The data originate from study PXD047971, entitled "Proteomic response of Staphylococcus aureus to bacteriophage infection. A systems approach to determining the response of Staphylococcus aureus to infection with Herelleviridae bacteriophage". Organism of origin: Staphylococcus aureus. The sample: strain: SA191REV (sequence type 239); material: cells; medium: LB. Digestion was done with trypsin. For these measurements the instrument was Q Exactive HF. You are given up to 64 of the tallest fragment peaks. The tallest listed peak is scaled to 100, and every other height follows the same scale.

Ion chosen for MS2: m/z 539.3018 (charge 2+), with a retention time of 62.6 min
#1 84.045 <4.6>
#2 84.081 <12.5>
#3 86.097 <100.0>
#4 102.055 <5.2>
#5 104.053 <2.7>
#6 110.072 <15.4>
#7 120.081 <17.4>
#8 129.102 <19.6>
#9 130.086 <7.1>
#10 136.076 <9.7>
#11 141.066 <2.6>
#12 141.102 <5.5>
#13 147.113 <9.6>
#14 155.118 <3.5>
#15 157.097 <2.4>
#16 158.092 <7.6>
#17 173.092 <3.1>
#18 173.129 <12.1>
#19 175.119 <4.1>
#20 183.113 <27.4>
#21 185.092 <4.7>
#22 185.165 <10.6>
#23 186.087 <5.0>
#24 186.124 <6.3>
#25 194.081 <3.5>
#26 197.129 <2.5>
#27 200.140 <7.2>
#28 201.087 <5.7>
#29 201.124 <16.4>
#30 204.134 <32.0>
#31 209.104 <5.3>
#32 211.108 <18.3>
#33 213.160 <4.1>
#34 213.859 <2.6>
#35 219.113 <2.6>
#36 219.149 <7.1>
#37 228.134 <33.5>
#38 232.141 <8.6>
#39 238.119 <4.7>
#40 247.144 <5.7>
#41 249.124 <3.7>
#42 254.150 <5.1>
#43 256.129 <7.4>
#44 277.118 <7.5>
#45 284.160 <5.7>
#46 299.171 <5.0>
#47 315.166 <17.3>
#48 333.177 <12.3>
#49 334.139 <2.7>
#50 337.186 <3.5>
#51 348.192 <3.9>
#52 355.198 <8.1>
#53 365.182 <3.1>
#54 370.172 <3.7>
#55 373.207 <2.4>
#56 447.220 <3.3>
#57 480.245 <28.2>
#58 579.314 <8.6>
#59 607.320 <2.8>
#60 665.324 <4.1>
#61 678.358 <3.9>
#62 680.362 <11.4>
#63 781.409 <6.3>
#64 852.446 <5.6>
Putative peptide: LVTVFAGQDK
Probability correct: 0.75
Also possible: TVTTVKENGK picked at isotope +1, 0.05
Different peptides fit this precursor.
Measured neutral mass: 1076.589 Da
Fragment assignments (best match): 84.045 = imm(Q-NH3), 84.081 = imm(K-NH3), 86.097 = imm(L/I), 120.081 = imm(F), 129.102 = y1-H2O, 130.086 = y1-NH3, 147.113 = y1, 185.165 = a2, 213.160 = b2, 348.192 = internal-TVF, 447.220 = y4, 665.324 = y6
Probable second peptide in the scan: LNATTVFEGK [z=2] - 204.134 = y2, 228.134 = b2, 299.171 = b3, 333.177 = y3, 480.245 = y4, 579.314 = y5, 680.362 = y6, 781.409 = y7, 852.446 = y8